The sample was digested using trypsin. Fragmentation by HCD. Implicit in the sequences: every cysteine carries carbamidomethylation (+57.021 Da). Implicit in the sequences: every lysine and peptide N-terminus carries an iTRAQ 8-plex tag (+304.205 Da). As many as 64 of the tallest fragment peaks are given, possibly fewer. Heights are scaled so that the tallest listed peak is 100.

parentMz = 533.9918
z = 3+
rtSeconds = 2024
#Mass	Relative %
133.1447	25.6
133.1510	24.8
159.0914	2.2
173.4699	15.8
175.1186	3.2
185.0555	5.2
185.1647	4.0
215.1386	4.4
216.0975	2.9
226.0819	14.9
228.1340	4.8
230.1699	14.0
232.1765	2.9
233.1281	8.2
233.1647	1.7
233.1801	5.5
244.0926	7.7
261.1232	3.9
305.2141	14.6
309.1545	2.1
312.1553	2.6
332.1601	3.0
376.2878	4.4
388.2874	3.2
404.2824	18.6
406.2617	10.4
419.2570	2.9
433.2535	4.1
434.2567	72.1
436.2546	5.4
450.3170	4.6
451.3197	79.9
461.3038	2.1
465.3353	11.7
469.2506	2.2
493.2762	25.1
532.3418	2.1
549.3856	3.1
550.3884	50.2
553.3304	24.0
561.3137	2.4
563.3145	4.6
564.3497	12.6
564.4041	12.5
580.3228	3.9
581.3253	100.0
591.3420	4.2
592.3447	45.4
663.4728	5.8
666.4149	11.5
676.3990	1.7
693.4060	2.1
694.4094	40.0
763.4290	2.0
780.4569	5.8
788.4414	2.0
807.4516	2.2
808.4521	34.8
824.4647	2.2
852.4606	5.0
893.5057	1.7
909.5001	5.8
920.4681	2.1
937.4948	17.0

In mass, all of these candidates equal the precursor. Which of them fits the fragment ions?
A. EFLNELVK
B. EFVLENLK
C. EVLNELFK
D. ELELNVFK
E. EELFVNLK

Candidate A. Per candidate, the matched b and y ions number 8 for A, 4 for B, 2 for C, 4 for D and 5 for E.

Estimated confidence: very strong, 99%
Annotation: 451.32 = y1 +K | 550.39 = y2 +V | 663.47 = y3 +L | 434.26 = b1 +E | 581.33 = b2 +F | 694.41 = b3 +L | 808.45 = b4 +N | 937.49 = b5 +E | 563.31 = b2-H2O | 676.40 = b3-H2O | 920.47 = b5-NH3 | 406.26 = a1 | 553.33 = a2 | 666.41 = a3 | 780.46 = a4 | 909.50 = a5 | 216.10 = int NE-CO | 226.08 = int NE-H2O | 228.13 = int LN | 244.09 = int NE | 305.21 = whole tag